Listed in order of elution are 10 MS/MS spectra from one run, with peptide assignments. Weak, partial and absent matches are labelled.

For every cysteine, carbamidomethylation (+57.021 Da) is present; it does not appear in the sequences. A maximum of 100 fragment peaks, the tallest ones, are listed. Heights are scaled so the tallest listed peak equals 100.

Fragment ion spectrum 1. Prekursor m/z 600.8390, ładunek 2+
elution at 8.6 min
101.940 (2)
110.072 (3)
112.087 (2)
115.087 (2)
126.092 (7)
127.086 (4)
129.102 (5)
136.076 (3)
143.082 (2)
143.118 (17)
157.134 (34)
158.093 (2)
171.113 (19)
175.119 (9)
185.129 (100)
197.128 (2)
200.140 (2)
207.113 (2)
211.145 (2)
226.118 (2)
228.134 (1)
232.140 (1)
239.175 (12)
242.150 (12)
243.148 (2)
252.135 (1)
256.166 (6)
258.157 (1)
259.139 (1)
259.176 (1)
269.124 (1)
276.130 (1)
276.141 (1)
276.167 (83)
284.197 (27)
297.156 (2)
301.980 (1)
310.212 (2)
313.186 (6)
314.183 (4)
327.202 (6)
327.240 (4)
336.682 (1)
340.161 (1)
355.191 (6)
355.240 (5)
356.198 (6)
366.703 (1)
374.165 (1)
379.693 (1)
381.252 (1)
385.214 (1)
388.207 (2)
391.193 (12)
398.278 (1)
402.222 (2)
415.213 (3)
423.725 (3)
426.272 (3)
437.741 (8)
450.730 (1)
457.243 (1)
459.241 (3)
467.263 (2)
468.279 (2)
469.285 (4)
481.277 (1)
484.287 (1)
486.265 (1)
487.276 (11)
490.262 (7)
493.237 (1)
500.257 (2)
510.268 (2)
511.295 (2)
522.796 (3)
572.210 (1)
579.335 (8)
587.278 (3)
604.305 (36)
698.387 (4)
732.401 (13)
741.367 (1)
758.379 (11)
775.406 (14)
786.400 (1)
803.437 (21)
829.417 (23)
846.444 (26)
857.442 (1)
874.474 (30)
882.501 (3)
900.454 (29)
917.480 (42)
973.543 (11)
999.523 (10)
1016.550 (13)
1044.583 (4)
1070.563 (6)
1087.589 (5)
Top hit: unidentified
Measured neutral mass: 1199.663 Da

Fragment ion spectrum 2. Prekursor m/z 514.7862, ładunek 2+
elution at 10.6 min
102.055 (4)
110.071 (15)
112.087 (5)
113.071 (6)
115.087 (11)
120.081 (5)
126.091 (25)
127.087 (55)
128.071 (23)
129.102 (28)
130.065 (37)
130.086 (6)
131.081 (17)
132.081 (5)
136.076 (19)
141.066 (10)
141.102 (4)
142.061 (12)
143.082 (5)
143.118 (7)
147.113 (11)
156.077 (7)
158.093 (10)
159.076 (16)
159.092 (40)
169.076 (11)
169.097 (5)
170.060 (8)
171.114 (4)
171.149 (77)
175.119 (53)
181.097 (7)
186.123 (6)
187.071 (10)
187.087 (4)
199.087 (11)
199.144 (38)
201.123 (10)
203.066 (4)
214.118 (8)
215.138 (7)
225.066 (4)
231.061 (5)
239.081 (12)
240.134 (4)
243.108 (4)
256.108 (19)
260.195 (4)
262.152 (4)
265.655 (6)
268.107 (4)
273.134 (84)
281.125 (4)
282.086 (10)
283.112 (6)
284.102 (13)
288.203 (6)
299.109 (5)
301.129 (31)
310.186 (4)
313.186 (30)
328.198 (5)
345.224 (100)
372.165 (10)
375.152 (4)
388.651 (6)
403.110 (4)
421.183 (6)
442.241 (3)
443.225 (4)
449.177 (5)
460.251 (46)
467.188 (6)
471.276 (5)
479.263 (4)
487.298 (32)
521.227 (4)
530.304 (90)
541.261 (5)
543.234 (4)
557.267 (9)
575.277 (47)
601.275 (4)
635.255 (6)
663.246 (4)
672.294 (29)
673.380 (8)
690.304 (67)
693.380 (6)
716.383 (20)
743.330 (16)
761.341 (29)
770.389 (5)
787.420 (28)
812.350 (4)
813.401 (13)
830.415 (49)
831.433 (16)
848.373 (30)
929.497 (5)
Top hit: VVNWPK(+43.01)SR (fairly confident, 90%)
Modified residues: carbamylation on K6; Error: +1.5 ppm; Measured neutral mass: 1027.558 Da
Interpreted peaks:
112.087	R-NH3 immonium
158.093	y1-NH3
159.092	W immonium
171.149	a2
175.119	y1
199.144	b2
262.152	y2
265.655	y4++
313.186	b3
530.304	y4
716.383	y5
813.401	y6-NH3
929.497	y7

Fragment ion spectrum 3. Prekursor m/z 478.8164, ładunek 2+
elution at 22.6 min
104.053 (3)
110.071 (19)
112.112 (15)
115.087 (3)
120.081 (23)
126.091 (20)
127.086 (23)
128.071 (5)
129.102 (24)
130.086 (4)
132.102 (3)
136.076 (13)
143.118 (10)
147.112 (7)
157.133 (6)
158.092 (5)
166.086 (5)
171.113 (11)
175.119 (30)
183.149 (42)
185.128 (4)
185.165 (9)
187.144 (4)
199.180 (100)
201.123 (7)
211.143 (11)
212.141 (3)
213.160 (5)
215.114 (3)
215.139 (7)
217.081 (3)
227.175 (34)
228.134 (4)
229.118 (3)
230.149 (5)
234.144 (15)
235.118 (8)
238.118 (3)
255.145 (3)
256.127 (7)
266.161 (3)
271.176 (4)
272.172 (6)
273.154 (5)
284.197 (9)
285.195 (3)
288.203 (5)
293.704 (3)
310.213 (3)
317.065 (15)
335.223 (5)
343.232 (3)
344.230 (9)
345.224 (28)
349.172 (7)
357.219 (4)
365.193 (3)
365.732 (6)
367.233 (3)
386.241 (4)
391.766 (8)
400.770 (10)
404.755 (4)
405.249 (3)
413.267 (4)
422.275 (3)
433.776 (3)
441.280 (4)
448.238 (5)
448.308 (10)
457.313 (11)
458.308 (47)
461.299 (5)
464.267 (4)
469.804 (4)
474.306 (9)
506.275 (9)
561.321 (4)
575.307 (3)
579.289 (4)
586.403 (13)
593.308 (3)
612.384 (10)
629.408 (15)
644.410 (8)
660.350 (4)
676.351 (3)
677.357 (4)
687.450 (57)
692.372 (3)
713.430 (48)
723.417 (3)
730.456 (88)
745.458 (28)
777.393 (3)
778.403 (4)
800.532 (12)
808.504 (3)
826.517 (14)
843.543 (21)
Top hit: ILTK(+43.01)LGLR (fairly confident, 90%)
Modified residues: carbamylation on K4; Error: +0.4 ppm; Measured neutral mass: 955.618 Da
Interpreted peaks:
143.118	int. LG-CO
158.092	y1-NH3
171.113	int. LG
175.119	y1
187.144	int. LT-CO
199.180	a2
215.139	int. LT
227.175	b2
255.145	int. TK(+43.01)-H2O
271.176	y2-NH3
273.154	int. TK(+43.01)
284.197	int. LGL
288.203	y2
310.213	b3-H2O
345.224	y3
357.219	y6-NH3++
365.732	y6++
386.241	int. LTK(+43.01)
413.267	y7-H2O++
422.275	y7++
441.280	y4-NH3
458.308	y4
612.384	y5-NH3
629.408	y5
713.430	y6-NH3
730.456	y6
826.517	y7-NH3
843.543	y7

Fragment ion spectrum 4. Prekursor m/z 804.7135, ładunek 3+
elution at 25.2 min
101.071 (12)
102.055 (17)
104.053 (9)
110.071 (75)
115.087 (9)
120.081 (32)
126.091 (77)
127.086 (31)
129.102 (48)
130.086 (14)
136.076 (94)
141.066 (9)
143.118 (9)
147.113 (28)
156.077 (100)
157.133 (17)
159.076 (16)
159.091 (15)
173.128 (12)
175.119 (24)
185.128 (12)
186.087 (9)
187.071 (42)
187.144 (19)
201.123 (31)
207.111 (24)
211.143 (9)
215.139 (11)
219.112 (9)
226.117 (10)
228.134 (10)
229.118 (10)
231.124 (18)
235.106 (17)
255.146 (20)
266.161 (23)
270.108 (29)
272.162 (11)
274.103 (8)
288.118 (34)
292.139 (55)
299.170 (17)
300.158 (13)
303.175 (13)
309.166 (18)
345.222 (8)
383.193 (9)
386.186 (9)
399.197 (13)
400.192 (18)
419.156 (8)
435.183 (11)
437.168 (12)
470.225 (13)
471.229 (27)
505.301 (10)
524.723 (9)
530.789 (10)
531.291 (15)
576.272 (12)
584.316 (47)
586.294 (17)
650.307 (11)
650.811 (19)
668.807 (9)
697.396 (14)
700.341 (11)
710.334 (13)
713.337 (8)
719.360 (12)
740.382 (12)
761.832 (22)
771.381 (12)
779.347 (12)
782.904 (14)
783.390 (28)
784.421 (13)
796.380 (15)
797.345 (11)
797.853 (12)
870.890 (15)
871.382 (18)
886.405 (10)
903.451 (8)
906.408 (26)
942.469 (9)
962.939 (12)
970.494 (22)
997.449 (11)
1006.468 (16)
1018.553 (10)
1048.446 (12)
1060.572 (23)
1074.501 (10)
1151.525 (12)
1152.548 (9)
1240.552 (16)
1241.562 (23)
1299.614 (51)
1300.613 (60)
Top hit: GETLSIAFAGEGQHQDAGSK(+42.01)MVH (confident, 99%)
Modified residues: acetylation on K20; Error: +0.5 ppm; Measured neutral mass: 2411.119 Da; Termini: one end was not made by the enzyme
Interpreted peaks:
101.071	Q immonium
102.055	E immonium
104.053	M immonium
110.071	H immonium
120.081	F immonium
126.091	K(ac)-NH3 immonium
143.118	K(ac) immonium
156.077	y1
159.076	a2
187.071	b2
255.146	y2
270.108	b3-H2O
272.162	int. SIA
288.118	b3
383.193	b4-H2O
386.186	y3
470.225	b5-H2O
576.272	y10++
668.807	y12++
700.341	y6
761.832	y14++
771.381	y7
870.890	y16++
886.405	y8
906.408	y17++
997.449	y9-NH3
1006.468	y19++
1151.525	y10

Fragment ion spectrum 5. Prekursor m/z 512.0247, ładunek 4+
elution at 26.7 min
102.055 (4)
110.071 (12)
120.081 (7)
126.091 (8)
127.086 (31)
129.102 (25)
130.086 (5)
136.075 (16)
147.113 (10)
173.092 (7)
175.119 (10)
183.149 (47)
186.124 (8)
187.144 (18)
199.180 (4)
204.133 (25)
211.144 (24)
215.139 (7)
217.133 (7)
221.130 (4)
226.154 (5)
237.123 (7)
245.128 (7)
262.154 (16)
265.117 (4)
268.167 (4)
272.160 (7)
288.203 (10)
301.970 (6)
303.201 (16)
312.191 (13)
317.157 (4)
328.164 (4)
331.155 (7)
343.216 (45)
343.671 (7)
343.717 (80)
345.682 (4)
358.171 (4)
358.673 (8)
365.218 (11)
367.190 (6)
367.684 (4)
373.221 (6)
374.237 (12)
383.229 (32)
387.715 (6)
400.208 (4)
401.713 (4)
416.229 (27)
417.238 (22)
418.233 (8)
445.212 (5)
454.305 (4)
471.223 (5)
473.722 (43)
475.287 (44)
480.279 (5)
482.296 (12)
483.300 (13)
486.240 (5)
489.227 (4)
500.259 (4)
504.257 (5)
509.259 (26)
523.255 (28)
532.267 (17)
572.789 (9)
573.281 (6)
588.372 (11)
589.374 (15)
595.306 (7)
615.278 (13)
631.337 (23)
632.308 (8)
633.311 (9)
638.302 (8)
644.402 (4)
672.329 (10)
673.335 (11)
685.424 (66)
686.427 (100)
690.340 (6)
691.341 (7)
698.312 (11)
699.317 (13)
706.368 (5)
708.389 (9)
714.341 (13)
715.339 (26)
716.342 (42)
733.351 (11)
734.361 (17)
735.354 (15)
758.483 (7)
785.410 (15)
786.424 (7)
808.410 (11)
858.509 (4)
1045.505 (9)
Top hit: HSVAHEIDGVVVK(+42.01)VDEIR isolated at M+1 (leaning, 75%)
Measured neutral mass: 2044.070 Da (M+1 peak)
Interpreted peaks:
102.055	E immonium
110.071	H immonium
126.091	K(ac)-NH3 immonium
175.119	y1
288.203	y2
331.155	b6++
445.212	b8++
473.722	b9++
523.255	b10++
532.267	b5
572.789	b11++
631.337	y5
1045.505	b10

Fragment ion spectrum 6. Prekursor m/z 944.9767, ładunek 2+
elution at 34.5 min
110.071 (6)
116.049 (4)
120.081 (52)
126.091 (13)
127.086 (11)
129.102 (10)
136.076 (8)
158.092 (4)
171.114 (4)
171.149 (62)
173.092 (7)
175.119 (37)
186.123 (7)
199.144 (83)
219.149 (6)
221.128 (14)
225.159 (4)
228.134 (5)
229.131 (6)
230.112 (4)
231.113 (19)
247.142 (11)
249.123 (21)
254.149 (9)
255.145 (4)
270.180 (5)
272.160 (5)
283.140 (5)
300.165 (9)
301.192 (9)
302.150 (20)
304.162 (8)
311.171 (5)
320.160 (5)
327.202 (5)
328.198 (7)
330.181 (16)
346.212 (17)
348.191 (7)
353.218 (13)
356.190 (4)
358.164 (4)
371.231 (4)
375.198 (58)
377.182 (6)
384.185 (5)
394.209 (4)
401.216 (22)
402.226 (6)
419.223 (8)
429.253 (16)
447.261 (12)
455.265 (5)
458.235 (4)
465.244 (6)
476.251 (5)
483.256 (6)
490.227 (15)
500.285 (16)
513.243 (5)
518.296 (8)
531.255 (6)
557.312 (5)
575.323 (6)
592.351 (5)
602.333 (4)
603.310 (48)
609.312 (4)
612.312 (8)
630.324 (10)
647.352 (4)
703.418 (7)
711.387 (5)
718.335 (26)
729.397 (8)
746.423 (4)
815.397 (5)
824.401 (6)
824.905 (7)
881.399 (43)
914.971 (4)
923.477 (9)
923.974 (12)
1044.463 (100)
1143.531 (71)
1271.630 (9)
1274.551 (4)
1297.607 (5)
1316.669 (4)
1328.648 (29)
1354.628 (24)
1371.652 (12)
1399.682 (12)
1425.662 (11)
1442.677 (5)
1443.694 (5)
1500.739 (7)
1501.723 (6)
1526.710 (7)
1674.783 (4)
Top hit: VVFTAGK(+43.01)VYYDLDAER (fairly confident, 90%)
Modified residues: carbamylation on K7; Error: +1.1 ppm; Measured neutral mass: 1887.939 Da
Interpreted peaks:
120.081	F immonium
136.076	Y immonium
158.092	y1-NH3
171.149	a2
173.092	int. TA
175.119	y1
199.144	b2
219.149	int. VF-CO
221.128	int. FT-CO
229.131	int. GK(+43.01)
230.112	int. TAG
231.113	int. FT-H2O
247.142	int. VF
249.123	int. FT
300.165	int. AGK(+43.01)
302.150	int. FTA-H2O
304.162	y2
320.160	int. FTA
328.198	b3-H2O
330.181	int. VFT-H2O
346.212	b3
348.191	int. VFT
375.198	y3
377.182	int. FTAG
401.216	int. TAGK(+43.01)
429.253	b4-H2O
447.261	b4
490.227	y4
500.285	b5-H2O
518.296	b5
557.312	b6-H2O
575.323	b6
603.310	y5
718.335	y6
729.397	b7-NH3
746.423	b7
881.399	y7
1044.463	y8
1143.531	y9
1297.607	y10-NH3
1354.628	y11-NH3
1371.652	y11
1425.662	y12-NH3
1442.677	y12
1526.710	y13-NH3

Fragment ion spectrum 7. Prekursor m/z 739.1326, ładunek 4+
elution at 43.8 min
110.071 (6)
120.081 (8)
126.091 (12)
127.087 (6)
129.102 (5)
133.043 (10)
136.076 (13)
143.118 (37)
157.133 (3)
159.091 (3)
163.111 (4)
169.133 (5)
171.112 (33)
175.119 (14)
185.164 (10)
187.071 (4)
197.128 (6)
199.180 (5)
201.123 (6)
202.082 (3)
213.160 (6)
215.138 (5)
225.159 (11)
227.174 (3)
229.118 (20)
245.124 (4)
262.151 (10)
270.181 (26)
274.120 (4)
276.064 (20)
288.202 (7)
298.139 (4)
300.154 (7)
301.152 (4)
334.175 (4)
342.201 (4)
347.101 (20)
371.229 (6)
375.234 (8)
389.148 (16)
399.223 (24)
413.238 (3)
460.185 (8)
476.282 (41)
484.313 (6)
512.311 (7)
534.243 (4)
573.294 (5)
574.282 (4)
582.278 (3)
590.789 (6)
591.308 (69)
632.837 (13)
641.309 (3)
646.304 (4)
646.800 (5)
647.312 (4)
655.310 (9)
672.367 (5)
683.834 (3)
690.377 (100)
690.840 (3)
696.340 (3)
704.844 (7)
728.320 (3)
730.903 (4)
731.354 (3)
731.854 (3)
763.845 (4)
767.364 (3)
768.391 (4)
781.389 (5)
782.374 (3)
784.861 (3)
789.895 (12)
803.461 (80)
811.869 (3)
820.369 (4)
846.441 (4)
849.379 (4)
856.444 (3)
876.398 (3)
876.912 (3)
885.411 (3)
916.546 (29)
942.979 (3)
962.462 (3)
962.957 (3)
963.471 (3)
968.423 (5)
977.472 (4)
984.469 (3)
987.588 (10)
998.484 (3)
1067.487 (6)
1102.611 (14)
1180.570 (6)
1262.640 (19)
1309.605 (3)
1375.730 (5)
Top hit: GLVEIGEGAHGSK(+43.01)SNVLCDALLVDTISR (leaning, 80%)
Measured neutral mass: 2952.501 Da
Interpreted peaks:
110.071	H immonium
133.043	C(cam) immonium
143.118	a2
171.112	b2
175.119	y1
185.164	int. LV-CO
187.071	int. GE
197.128	int. TI-H2O
199.180	int. LL-CO
201.123	int. IS
202.082	int. SN
213.160	int. LV
215.138	int. TI
227.174	int. LL
229.118	int. VE
245.124	y2-NH3
262.151	y2
270.181	b3
274.120	int. LC
276.064	int. CD
300.154	int. EIG
301.152	int. SNV
342.201	int. LVE
347.101	int. CDA
371.229	a4
375.234	y3
389.148	int. LCD
399.223	b4
413.238	int. DALL
460.185	int. LCDA
476.282	y4
484.313	a5
512.311	b5
573.294	y5-H2O
574.282	y5-NH3
591.308	y5
672.367	y6-H2O
690.377	y6
731.354	b15-H2O++
731.854	b15-NH3++
781.389	b16-NH3++
789.895	b16++
803.461	y7
846.441	b17++
916.546	y8
987.588	y9
1102.611	y10
1262.640	y11
1375.730	y12

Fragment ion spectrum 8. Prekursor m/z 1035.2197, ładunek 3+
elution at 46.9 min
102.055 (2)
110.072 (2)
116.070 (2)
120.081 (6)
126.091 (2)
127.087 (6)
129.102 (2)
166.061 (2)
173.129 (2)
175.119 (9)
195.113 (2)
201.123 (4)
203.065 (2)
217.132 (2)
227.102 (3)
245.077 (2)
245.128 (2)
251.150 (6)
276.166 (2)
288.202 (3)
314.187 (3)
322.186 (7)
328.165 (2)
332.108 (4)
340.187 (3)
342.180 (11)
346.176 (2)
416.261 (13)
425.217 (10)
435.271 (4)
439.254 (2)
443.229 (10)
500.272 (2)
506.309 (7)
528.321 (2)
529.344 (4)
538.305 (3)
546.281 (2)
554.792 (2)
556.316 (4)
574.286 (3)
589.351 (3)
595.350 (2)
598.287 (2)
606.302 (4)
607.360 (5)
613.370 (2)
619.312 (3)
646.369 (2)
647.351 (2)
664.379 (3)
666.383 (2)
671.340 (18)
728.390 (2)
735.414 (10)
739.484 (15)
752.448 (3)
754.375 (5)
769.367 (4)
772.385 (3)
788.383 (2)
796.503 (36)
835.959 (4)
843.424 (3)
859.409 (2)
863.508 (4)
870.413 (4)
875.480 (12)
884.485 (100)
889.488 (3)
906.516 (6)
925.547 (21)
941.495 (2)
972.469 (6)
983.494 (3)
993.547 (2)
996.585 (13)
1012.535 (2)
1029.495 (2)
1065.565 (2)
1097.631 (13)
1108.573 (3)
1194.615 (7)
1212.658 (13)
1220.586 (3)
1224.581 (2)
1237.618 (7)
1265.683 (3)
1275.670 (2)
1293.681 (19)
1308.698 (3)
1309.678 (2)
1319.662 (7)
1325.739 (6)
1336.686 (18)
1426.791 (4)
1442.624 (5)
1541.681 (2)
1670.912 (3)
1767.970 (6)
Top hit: IHALATGAK(+43.01)SDEVPPFTLDTAEGPLLGALR (fairly confident, 90%)
Modified residues: carbamylation on K9; Error: +0.7 ppm; Measured neutral mass: 3102.637 Da
Interpreted peaks:
102.055	E immonium
110.072	H immonium
120.081	F immonium
175.119	y1
195.113	int. PP
203.065	int. SD
217.132	int. PF-CO
245.077	int. DE
245.128	int. PF
251.150	b2
288.202	y2
322.186	b3
328.165	int. PFT-H2O
332.108	int. SDE
342.180	int. PPF
346.176	int. PFT
416.261	y4
435.271	b4
443.229	int. PPFT
506.309	b5
529.344	y5
546.281	b11-NH3++
554.792	b11++
556.316	int. PPFTL
574.286	int. PFTLD
589.351	b6-H2O
607.360	b6
619.312	b12++
646.369	b7-H2O
664.379	b7
671.340	int. PPFTLD
735.414	b8
739.484	y7
796.503	y8
835.959	y16++
875.480	y17-H2O++
884.485	y17++
889.488	b9-NH3
906.516	b9
925.547	y9
993.547	b10
996.585	y10
1097.631	y11
1108.573	b11
1212.658	y12
1220.586	b12-NH3
1237.618	b12
1308.698	a13
1319.662	b13-NH3
1325.739	y13
1336.686	b13
1426.791	y14
1670.912	y16
1767.970	y17

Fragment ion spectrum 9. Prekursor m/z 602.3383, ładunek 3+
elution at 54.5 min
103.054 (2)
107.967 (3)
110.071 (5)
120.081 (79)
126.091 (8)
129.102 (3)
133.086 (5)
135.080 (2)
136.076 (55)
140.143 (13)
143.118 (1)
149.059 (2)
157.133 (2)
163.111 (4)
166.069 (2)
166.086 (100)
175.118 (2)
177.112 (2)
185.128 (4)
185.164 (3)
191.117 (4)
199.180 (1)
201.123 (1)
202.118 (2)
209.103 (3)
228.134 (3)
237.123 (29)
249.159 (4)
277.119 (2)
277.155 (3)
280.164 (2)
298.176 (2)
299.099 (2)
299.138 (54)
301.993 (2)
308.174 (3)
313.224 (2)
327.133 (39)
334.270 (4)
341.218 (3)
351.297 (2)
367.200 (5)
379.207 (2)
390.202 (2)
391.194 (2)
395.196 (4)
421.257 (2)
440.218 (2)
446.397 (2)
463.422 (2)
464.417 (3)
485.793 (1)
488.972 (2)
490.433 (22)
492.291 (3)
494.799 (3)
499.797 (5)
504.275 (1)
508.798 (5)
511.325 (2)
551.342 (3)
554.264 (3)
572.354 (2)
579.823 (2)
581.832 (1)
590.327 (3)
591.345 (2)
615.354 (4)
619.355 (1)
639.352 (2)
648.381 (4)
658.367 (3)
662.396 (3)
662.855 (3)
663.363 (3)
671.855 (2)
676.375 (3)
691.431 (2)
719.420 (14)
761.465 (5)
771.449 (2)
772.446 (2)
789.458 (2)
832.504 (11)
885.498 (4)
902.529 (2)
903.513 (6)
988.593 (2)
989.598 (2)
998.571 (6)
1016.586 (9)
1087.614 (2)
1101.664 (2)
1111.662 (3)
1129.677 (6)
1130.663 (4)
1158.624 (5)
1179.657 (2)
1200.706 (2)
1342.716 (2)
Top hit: YYIGGILK(+42.01)HAPSLLAF (confident, 99%)
Modified residues: acetylation on K8; Error: +0.4 ppm; Measured neutral mass: 1803.993 Da; Termini: one end was not made by the enzyme
Interpreted peaks:
110.071	H immonium
120.081	F immonium
126.091	K(ac)-NH3 immonium
136.076	Y immonium
143.118	K(ac) immonium
157.133	int. LA-CO
166.086	y1
185.128	int. LA
201.123	int. SL
209.103	int. HA
228.134	int. IGG
237.123	y2
249.159	int. YI-CO
277.155	int. YI
280.164	int. PSL-H2O
298.176	int. PSL
299.138	a2
327.133	b2
341.218	int. IGGI
379.207	int. K(+42.01)HA
421.257	int. LK(+42.01)H
440.218	b3
492.291	int. LK(+42.01)HA
554.264	b5
579.823	b10++
662.855	b12-H2O++
663.363	b12-H2O++ isotope
671.855	b12++
1087.614	b9
1158.624	b10
1342.716	b12

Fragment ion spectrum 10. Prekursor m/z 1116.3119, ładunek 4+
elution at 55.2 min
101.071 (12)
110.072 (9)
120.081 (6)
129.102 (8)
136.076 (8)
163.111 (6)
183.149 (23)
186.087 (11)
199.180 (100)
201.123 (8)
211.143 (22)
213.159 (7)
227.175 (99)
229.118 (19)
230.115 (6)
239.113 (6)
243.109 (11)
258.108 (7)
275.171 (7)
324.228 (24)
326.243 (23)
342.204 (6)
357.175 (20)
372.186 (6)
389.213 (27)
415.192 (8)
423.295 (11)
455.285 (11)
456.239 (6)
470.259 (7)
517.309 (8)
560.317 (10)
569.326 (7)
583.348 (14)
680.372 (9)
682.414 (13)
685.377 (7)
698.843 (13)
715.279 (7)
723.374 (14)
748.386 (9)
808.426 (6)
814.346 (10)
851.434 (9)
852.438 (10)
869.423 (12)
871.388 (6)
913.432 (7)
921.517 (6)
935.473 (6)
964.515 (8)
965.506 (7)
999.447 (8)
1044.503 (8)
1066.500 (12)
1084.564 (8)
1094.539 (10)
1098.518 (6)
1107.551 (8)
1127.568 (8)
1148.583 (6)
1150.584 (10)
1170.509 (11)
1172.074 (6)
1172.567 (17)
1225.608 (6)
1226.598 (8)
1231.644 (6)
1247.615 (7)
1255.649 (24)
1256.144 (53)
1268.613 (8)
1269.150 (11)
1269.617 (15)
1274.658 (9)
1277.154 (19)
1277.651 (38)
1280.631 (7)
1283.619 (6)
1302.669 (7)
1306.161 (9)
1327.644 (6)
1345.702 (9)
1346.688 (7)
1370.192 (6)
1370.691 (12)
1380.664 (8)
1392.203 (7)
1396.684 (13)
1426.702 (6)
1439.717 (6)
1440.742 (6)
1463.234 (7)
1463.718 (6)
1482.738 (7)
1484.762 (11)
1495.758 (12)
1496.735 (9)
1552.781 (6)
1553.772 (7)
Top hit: unidentified
Measured neutral mass: 4461.218 Da

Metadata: Organism: Streptomyces coelicolor. Conditions of this sample: strain: M145; material: mycelium cells; medium: TSB with 50 mM glucose; time: log phase, 2 days. Peptides were produced with trypsin as the protease. These are HCD spectra acquired on Q Exactive HF-X.